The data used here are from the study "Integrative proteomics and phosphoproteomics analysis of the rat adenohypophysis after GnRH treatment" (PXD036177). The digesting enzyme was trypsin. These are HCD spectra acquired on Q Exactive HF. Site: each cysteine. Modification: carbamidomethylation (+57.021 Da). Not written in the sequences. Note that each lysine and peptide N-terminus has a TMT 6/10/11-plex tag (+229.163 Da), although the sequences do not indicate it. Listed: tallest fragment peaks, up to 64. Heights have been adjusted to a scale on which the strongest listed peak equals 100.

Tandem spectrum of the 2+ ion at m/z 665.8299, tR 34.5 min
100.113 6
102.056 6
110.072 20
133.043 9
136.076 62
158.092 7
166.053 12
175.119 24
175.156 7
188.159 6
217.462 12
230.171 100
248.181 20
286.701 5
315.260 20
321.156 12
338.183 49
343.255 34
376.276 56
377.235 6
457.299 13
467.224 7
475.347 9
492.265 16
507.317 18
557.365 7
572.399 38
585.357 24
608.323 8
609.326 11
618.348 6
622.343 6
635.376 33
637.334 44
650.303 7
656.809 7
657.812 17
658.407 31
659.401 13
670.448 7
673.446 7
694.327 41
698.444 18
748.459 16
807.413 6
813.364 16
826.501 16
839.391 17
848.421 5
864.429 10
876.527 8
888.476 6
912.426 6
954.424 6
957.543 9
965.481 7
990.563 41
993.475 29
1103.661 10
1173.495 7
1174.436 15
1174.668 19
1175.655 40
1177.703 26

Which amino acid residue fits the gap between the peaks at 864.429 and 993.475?
Between the peaks lies a gap of 129.046, matching glutamate (E), for which the residue mass is 129.043.

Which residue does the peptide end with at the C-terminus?
R, that is, arginine.

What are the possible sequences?
FDSDLGEYR - 99%

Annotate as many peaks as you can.
175.119,y1
338.183,y2
467.224,y3
637.334,y5
839.391,y7
954.424,y8
377.235,b1
492.265,b2
694.327,b4
807.413,b5
864.429,b6
993.475,b7
158.092,y1-NH3
321.156,y2-NH3
965.481,a7
102.056,Imm-E
136.076,Imm-Y
230.171,tag ion
Another precursor seems to contribute: M[Oxidation]DGTYVCSYTPVK/3 at m/z 665.67, with y1 376.276, y2 475.347, y3 572.399, b4 650.303, y4 673.446, b5 813.364